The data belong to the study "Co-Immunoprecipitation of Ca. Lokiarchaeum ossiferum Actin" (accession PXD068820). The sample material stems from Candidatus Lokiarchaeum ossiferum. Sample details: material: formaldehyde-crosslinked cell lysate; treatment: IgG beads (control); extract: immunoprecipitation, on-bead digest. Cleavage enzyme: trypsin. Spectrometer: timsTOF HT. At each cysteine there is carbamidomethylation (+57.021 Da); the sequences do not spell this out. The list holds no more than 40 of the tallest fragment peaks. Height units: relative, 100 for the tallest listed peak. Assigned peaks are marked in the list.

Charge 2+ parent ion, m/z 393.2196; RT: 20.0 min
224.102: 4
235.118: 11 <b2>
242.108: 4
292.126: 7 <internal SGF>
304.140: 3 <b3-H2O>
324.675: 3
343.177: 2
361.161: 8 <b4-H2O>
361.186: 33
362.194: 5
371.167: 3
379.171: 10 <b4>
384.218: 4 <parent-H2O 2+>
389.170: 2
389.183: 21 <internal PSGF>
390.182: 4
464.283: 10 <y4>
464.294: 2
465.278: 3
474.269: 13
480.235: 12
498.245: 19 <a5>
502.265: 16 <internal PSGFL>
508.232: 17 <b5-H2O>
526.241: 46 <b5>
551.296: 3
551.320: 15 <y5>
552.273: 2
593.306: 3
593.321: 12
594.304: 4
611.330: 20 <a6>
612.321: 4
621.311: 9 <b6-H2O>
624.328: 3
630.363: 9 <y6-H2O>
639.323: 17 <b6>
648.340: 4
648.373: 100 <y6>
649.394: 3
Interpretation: HPSGFLK - 99%
Elemental formula: C37H56N10O9 | Theoretical neutral mass: 784.4232 Da | Mass error: +1.9 ppm | Protein's organism: Candidatus Lokiarchaeum | Order taken from the database: none